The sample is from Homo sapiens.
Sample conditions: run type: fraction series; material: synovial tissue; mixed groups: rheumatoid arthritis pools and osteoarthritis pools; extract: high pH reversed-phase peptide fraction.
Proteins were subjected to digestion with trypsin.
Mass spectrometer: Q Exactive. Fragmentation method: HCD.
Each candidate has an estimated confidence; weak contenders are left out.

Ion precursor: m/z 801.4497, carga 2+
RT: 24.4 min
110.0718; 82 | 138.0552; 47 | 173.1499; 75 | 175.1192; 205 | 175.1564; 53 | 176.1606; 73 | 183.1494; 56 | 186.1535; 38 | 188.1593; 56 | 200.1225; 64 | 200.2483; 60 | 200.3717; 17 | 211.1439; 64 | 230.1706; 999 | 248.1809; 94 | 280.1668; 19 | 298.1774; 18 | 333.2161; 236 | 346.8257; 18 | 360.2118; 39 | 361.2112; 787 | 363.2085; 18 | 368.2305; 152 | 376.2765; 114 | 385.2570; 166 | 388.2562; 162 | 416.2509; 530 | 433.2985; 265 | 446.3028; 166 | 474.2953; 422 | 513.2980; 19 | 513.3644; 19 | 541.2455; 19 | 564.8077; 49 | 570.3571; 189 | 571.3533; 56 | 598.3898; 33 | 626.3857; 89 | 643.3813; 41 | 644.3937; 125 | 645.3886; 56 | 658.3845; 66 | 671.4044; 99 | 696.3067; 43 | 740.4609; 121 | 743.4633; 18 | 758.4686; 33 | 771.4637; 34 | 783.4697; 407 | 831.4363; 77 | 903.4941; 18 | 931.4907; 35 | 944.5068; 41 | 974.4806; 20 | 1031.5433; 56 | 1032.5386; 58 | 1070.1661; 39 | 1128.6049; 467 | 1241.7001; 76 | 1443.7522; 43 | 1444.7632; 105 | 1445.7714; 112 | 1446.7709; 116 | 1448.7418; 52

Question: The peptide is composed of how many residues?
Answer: Peptide length = 10 residues.

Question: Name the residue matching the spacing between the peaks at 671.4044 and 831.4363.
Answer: It works out to 160.0319, which fits cysteine (C) with carbamidomethylation (residue mass 160.0306).

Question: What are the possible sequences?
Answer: (tmt)-MIPSLC(cam)THGK(tmt), probability 0.99

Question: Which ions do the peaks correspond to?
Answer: 230.1706 -> intact tag, 361.2112 -> b1, 1128.6049 -> y8, 474.2953 -> b2, 433.2985 -> y2, 333.2161 -> a1, 570.3571 -> y3, 446.3028 -> a2, 376.2765 -> y1, 671.4044 -> y4, 110.0718 -> immonium H, 831.4363 -> y5, 1241.7001 -> y9, 658.3845 -> b4, 211.1439 -> internal-IP, 1032.5386 -> b7, 571.3533 -> b3, 1031.5433 -> y7, 183.1494 -> internal-IP-28, 564.8077 -> y8^2, 931.4907 -> b6, 771.4637 -> b5, 280.1668 -> internal-IPS-18, 298.1774 -> internal-IPS

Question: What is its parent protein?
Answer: Fibrillin-1 (FBN1, P35555), residues 1034 to 1043.

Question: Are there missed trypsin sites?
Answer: No, none.